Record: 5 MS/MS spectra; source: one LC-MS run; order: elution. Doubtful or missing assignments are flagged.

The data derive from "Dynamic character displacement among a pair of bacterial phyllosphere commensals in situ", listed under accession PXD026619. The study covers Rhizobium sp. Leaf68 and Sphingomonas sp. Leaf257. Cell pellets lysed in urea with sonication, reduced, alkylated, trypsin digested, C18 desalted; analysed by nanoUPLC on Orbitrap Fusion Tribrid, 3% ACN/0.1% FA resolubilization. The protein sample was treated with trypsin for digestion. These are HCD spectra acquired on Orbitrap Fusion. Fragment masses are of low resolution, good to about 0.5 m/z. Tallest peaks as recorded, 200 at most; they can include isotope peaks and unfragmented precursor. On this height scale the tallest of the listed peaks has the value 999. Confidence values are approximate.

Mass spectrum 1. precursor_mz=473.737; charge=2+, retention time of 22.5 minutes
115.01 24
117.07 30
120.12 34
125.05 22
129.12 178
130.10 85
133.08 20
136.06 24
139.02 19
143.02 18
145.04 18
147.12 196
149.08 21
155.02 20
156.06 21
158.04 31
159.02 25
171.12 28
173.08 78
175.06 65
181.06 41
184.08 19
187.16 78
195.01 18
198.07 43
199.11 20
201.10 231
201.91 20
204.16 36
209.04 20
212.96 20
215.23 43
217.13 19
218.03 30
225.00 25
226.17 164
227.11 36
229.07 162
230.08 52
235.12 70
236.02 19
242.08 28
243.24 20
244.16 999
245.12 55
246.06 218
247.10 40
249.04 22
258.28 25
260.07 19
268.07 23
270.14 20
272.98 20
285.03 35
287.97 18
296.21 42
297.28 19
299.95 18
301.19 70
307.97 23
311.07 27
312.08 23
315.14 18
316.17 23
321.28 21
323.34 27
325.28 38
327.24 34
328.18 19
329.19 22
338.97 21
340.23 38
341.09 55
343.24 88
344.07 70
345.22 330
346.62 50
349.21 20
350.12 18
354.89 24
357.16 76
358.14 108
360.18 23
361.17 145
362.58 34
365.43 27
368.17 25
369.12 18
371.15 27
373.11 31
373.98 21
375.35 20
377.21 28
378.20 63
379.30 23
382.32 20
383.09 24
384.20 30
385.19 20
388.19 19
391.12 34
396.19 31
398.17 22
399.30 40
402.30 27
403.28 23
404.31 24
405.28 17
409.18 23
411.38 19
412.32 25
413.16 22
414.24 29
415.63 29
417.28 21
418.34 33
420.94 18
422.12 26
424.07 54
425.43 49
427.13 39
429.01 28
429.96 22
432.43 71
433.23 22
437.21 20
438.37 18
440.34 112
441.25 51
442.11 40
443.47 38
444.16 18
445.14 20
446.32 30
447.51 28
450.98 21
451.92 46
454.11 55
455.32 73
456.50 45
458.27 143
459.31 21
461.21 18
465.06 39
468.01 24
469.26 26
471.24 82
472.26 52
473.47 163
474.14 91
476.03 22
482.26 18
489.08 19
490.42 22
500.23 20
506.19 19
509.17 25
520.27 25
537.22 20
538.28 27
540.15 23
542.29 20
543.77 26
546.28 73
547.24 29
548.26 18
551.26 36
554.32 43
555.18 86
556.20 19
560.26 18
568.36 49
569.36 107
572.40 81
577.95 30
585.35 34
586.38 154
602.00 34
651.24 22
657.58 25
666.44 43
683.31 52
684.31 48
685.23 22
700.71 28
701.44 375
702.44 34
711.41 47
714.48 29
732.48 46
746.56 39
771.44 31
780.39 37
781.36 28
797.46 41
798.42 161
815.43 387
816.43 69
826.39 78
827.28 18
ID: MNDQLTPK [near certain, 99%]
Order not fixed by the main ion series: none
Peak labels:
mz,ion
129.12,y1-H2O
147.12,y1
226.17,y2-H2O
229.07,b2-NH3
244.16,y2
246.06,b2
345.22,y3
361.17,b3
440.34,y4-H2O
458.27,y4
459.31,y4 13C
471.24,b4-H2O
569.36,y5-NH3
586.38,y5
701.44,y6
702.44,y6 13C
798.42,y7-NH3
815.43,y7
816.43,y7 13C

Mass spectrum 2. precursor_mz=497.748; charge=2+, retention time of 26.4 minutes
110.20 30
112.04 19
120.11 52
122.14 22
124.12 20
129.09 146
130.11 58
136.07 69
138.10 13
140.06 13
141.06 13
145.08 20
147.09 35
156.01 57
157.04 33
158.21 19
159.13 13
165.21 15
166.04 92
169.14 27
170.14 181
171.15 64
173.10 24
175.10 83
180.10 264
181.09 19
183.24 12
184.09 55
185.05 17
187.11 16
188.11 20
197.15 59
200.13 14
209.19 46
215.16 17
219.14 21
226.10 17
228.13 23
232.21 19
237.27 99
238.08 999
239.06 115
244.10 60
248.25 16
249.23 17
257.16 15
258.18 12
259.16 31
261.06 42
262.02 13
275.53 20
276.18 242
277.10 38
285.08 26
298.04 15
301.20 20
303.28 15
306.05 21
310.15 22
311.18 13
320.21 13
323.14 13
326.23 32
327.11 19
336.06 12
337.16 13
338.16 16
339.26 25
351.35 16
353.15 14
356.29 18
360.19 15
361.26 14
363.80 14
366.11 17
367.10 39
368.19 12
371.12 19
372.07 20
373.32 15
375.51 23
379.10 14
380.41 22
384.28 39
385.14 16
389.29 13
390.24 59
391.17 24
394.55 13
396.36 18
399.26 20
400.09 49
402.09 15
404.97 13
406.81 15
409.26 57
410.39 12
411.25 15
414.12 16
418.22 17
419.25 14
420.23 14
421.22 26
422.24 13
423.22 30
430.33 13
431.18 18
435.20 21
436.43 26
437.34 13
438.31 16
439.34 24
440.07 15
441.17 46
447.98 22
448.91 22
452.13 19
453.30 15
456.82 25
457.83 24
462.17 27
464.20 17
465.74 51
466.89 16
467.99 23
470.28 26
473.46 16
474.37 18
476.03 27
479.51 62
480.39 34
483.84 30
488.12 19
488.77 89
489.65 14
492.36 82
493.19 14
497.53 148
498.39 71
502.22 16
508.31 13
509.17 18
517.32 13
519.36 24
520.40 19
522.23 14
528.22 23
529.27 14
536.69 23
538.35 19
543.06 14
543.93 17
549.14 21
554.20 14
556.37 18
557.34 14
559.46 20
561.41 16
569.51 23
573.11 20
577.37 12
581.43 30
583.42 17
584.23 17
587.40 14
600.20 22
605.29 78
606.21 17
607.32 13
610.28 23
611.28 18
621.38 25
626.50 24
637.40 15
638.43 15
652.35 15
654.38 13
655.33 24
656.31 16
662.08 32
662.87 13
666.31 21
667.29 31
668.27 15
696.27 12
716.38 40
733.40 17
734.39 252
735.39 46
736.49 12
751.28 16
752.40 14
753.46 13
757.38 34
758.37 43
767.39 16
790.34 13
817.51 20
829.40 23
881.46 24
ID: LM(ox)ELTDTR [near certain, 98%]
Order not fixed by the main ion series: T5-D6
Peak labels:
mz,ion
175.10,y1
238.08,y4-H2O++
259.16,y2-NH3
261.06,b2
276.18,y2
390.24,b3
488.77,precursor-H2O++
492.36,y4
493.19,y4 13C
605.29,y5
606.21,y5 13C
716.38,y6-H2O
734.39,y6
735.39,y6 13C
881.46,y7

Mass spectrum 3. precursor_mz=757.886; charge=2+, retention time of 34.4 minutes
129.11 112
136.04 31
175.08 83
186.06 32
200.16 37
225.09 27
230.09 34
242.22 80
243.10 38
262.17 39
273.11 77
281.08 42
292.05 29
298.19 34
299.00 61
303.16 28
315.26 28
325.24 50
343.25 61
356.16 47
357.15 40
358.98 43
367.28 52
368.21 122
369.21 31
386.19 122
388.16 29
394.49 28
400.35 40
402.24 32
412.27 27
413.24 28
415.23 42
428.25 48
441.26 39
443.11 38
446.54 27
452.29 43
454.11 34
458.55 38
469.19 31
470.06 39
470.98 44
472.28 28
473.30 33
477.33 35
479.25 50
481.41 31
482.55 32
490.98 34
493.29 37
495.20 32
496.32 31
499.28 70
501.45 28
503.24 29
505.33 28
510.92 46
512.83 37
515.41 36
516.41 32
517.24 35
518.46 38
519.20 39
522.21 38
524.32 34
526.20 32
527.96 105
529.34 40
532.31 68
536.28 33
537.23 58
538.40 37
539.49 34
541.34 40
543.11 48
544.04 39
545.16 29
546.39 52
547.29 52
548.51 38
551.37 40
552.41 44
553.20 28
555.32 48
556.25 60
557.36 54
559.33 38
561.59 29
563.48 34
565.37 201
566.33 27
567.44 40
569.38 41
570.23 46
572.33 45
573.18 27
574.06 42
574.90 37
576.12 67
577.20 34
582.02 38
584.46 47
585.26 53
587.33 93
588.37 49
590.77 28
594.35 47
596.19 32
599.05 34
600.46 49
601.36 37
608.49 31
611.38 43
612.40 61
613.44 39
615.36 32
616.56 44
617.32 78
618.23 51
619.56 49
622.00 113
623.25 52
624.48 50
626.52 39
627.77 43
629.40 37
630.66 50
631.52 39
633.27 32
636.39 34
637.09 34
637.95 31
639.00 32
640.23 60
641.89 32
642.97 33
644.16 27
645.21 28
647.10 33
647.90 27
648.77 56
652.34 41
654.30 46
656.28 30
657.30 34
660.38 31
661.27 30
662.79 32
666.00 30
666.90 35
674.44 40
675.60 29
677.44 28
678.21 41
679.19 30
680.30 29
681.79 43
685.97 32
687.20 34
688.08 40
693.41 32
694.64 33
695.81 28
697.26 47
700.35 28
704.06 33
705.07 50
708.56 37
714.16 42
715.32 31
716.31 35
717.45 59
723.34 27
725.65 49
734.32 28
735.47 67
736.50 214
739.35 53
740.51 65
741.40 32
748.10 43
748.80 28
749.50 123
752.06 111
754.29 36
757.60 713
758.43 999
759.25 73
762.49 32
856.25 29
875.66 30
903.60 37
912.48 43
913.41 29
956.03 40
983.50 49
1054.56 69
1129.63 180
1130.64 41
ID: unknown

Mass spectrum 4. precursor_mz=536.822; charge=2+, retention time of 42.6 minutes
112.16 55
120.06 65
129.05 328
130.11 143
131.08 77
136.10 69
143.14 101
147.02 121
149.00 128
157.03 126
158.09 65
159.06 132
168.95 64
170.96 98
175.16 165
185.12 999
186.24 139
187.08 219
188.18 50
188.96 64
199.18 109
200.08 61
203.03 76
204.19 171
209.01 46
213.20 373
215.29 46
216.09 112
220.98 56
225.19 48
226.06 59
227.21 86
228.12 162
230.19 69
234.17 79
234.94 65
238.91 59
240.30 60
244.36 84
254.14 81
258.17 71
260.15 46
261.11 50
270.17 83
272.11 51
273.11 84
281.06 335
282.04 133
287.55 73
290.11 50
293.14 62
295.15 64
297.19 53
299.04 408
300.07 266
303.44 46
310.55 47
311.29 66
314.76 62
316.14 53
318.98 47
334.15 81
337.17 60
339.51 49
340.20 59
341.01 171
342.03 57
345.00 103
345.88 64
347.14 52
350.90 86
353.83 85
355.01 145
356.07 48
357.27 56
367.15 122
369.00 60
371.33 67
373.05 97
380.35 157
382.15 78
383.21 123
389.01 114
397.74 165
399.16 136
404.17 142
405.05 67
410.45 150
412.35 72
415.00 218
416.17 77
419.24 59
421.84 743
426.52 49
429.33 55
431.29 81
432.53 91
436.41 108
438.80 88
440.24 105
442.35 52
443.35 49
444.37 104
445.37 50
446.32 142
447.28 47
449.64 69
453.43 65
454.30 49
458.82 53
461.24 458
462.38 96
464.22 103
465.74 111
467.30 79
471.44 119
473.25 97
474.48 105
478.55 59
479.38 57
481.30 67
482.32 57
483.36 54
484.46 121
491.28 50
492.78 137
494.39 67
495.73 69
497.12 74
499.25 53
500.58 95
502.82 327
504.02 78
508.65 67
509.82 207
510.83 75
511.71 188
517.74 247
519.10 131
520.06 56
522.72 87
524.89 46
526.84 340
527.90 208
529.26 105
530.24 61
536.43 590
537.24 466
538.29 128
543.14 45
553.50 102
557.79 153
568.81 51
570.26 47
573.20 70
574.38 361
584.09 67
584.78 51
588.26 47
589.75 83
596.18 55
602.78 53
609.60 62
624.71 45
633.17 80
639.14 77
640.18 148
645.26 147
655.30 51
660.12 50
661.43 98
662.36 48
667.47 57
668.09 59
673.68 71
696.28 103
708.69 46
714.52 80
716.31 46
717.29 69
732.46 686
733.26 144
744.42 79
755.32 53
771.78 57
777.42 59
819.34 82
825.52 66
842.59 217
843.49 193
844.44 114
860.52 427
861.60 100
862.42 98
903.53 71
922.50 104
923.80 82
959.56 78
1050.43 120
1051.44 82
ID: IVQSALGGLSK [near certain, 99%]
Order not fixed by the main ion series: S4-A5, G8-L9
Peak labels:
mz,ion
129.05,y1-H2O
147.02,y1
185.12,a2
213.20,b2
234.17,y2
404.17,y4
461.24,y5
462.38,y5 13C
481.30,b5-H2O
499.25,b5
574.38,y6
732.46,y8
860.52,y9
861.60,y9 13C
959.56,y10

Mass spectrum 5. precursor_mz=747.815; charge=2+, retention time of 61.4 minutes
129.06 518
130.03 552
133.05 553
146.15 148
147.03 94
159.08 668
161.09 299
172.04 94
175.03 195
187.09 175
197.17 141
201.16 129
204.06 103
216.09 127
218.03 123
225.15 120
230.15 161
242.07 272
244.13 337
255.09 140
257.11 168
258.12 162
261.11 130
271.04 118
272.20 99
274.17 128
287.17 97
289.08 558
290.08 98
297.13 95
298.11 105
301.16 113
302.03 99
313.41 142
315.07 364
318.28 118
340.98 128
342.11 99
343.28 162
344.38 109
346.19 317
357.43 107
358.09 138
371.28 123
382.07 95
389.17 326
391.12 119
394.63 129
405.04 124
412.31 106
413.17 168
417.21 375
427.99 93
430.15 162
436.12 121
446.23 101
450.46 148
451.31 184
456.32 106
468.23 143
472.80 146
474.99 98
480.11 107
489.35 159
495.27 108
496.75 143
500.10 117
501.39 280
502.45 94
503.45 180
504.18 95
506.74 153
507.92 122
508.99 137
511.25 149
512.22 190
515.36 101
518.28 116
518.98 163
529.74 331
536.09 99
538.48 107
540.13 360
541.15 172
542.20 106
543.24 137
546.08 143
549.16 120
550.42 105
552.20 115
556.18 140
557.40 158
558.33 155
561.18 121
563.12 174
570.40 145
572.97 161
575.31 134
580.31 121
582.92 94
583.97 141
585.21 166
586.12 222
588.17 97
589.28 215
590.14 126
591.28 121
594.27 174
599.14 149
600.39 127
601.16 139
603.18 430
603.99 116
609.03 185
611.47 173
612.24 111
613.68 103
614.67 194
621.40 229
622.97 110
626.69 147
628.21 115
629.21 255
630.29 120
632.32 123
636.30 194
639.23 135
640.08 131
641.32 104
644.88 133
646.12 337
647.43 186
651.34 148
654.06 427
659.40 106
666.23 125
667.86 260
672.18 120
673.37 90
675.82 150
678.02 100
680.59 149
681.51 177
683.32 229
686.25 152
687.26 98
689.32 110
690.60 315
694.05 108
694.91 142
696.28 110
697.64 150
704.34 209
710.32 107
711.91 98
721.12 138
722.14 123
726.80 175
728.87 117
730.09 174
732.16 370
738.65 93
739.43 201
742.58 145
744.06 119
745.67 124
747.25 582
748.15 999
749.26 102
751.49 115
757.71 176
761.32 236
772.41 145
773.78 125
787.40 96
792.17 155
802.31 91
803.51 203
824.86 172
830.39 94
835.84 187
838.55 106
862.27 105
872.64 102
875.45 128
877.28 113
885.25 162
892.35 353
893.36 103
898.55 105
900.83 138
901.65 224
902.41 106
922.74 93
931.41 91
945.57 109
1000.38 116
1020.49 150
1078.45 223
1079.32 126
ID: GAC(cam)GAWMDKNGWAA [very likely, 95%]
Order not fixed by the main ion series: G1-A2, D8-K9, N10-W12
Peak labels:
mz,ion
129.06,b2
159.08,W immonium
161.09,y2
261.11,a3
271.04,b3-H2O
289.08,b3
346.19,b4
389.17,a5
417.21,b5
518.28,y5
585.21,b6-H2O
603.18,b6
603.99,b6 13C
761.32,y7
892.35,y8
893.36,y8 13C
1078.45,y9
1079.32,y9 13C